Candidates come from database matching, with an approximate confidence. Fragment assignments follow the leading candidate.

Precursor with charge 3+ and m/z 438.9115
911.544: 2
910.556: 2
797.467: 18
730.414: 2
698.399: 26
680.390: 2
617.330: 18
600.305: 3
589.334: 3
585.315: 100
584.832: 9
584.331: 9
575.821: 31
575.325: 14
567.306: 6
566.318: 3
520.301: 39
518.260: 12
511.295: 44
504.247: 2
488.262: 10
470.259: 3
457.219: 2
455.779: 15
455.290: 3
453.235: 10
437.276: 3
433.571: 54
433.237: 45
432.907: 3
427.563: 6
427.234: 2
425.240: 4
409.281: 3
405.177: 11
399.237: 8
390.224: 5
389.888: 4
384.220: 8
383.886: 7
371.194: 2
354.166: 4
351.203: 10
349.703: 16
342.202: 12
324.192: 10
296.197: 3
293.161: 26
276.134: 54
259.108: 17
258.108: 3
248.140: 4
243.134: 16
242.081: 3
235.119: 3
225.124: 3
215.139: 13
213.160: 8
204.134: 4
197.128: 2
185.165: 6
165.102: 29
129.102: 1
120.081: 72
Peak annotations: 585.315 y5; 120.081 imm. F; 433.571 p-NH3 3+ isotope; 276.134 b2; 433.237 p-NH3 3+; 511.295 y9-H2O 2+; 520.301 y9 2+; 575.821 y10-NH3 2+; 293.161 y5 2+; 698.399 y6; 797.467 y7; 617.330 b5; 259.108 b2-NH3; 349.703 y6 2+; 243.134 EL internal; 455.779 y8 2+; 575.325 y10-H2O 2+; 215.139 EL-CO internal; 342.202 ELV internal; 518.260 b4; 405.177 b3; 351.203 y3; 324.192 ELV-H2O internal; 488.262 y4; 584.832 y10 2+ isotope; 584.331 y10 2+; 213.160 LV internal; 399.237 y7 2+; 185.165 LV-CO internal; 390.224 y10 3+ isotope; 389.888 y10 3+; 248.140 a2; 204.134 y2; 589.334 a5; 432.907 p-H2O 3+; 600.305 b5-NH3; 258.108 QE internal; 235.119 PH internal; 470.259 QELV internal; 225.124 EL-H2O internal; 455.290 ELVL internal; 910.556 y8; 371.194 QEL internal; 730.414 b6; 129.102 y1-H2O
Top candidate: FQELVLPHFGK 99%
Modifications: none
Chemical formula: C64H95N15O15
Precursor mass error: -0.4 ppm
Stretches of unproven order: G10-K11

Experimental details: Sample details: run type: standard. Tandem mass spectra were obtained by HCD. The sample consists of synthetic peptides.